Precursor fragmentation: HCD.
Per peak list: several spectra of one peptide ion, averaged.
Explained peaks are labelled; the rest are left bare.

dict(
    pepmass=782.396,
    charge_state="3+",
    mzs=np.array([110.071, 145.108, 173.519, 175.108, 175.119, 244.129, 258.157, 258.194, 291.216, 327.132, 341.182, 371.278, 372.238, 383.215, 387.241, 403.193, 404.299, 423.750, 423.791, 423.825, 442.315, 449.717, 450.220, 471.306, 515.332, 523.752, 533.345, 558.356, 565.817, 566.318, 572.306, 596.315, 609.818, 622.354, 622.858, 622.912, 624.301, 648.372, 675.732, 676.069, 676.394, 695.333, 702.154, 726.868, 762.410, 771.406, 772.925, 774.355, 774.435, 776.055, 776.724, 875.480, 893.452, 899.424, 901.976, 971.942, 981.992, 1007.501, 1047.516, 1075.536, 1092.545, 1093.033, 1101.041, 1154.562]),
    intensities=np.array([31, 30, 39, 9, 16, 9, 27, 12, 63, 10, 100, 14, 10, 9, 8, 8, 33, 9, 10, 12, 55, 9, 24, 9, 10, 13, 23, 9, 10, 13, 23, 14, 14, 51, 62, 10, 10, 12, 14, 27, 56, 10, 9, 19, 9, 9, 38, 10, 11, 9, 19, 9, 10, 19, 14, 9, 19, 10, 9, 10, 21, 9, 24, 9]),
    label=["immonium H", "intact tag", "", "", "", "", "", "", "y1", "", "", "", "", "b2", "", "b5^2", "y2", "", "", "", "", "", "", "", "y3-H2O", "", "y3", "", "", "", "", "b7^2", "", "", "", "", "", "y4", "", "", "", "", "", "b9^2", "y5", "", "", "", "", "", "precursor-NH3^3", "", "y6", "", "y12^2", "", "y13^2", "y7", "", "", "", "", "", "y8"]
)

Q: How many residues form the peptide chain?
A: 15 residues.

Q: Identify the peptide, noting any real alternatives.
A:
#1 [+144.1021]-THC[+57.0215]YVNK[+144.1021]FNMNDEIK[+144.1021] - 99%

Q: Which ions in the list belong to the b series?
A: b2, b5, b7 and b9.